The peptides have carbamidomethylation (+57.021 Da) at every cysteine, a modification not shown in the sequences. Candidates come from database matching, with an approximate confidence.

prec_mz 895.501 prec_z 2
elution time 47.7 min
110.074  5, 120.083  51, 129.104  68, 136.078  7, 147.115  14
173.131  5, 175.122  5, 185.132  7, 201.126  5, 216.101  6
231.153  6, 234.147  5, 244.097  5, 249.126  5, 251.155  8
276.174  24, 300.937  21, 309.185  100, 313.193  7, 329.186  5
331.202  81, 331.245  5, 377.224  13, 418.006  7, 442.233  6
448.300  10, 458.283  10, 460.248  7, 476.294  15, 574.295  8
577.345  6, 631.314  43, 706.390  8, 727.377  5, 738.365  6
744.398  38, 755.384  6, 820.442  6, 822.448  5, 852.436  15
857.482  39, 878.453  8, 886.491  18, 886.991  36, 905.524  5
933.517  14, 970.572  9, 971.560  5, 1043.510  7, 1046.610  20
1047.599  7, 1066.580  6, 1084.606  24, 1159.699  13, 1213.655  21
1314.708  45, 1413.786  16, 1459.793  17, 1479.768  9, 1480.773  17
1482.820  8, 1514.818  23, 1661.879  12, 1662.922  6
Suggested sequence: KFTVTENIILGNEPSK
Confidence in the match: 99%
Runners-up: none in contention
Modifications: none
Calculated monoisotopic mass: 1788.9622 Da
Explained intensity: 73%
Protein: ABC transporter ATP-binding protein (RAK27_09340, A0AAW9K6I4)
Neutral mass: 1788.987 Da
Residues the ladder does not order: none
Fragment matches:
110.074  5 = none, 120.083  51 = immonium F, 129.104  68 = y1-H2O, 136.078  7 = none, 147.115  14 = y1
173.131  5 = int TV-CO, 175.122  5 = none, 185.132  7 = none, 201.126  5 = int TV, 216.101  6 = int EN-CO
231.153  6 = none, 234.147  5 = y2, 244.097  5 = int EN, 249.126  5 = int FT, 251.155  8 = none
276.174  24 = b2, 300.937  21 = none, 309.185  100 = none, 313.193  7 = y3-H2O, 329.186  5 = none
331.202  81 = y3, 331.245  5 = none, 377.224  13 = b3, 418.006  7 = none, 442.233  6 = y4-H2O
448.300  10 = a4, 458.283  10 = b4-H2O, 460.248  7 = y4, 476.294  15 = b4, 574.295  8 = y5
577.345  6 = b5, 631.314  43 = y6, 706.390  8 = b6, 727.377  5 = y7-NH3, 738.365  6 = none
744.398  38 = y7, 755.384  6 = none, 820.442  6 = b7, 822.448  5 = b15++, 852.436  15 = none
857.482  39 = y8, 878.453  8 = none, 886.491  18 = precursor-H2O++, 886.991  36 = precursor-NH3++, 905.524  5 = a8
933.517  14 = b8, 970.572  9 = y9, 971.560  5 = none, 1043.510  7 = none, 1046.610  20 = b9
1047.599  7 = none, 1066.580  6 = none, 1084.606  24 = y10, 1159.699  13 = b10, 1213.655  21 = y11
1314.708  45 = y12, 1413.786  16 = y13, 1459.793  17 = b13, 1479.768  9 = none, 1480.773  17 = none
1482.820  8 = none, 1514.818  23 = y14, 1661.879  12 = y15, 1662.922  6 = none

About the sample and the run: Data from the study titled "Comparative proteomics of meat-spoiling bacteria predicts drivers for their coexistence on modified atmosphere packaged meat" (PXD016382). Sample details: material: bacterial cells; medium: meat simulation medium; time: exponential growth phase. Proteins were cut into peptides with trypsin. Which instrument and fragmentation? Q Exactive HF-X and HCD.